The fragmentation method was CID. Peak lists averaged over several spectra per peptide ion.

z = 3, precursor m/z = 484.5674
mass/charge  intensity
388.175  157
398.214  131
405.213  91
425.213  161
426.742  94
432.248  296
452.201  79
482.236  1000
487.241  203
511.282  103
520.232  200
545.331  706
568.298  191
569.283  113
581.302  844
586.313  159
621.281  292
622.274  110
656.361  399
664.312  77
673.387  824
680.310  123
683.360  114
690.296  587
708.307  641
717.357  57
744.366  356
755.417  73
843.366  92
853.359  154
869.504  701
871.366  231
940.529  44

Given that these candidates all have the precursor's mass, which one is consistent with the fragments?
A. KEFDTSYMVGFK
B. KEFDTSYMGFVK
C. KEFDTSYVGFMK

Answer: C, KEFDTSYVGFMK. Ion types: b and y; matched: 7 for A, 7 for B and 9 for C.

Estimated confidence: 0.99
What each peak is: y3 425.213, y4 482.236, y5 581.302, y6 744.366, b3 405.213, b4 520.232, b5 621.281, b6 708.307, b7 871.366, b3-NH3 388.175, b6-H2O 690.296, b7-H2O 853.359, a6 680.310, a7 843.366, b5 isotope 622.274